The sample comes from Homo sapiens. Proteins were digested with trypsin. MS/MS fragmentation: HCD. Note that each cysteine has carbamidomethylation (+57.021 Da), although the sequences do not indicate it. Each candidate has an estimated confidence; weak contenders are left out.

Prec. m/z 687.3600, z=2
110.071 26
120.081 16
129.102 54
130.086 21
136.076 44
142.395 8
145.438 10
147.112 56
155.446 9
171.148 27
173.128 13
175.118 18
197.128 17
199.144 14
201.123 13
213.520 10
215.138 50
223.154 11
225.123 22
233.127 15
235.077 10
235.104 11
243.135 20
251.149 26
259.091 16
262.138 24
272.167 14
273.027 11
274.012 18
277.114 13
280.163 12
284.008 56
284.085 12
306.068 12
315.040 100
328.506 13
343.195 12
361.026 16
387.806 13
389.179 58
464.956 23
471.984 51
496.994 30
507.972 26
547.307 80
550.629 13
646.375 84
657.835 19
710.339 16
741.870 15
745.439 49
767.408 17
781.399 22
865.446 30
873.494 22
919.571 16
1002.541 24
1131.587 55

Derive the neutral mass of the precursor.
Subtract 1.00728 from the m/z and multiply the result by 2: 1372.705 Da.

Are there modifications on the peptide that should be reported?
Yes. The peptide carries the following: deamidation on N11.

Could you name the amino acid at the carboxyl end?
K, lysine.

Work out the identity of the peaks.
y(1) +K	147.112
y(2) +N[+0.9840]	262.138
y(5) +SVV	547.307
y(6) +V	646.375
y(7) +V	745.439
y(8) +Q	873.494
y(9) +E	1002.541
y(10) +E	1131.587
b(2) +EL	243.135
y(1)-H2O	129.102
y(1)-NH3	130.086
y(3)-H2O	343.195
b(2)-H2O	225.123
b(6)-H2O	710.339
a(2)	215.138

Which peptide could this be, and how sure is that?
ELEEQVVSVVN[+0.9840]K
Confidence: 0.99

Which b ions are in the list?
b2.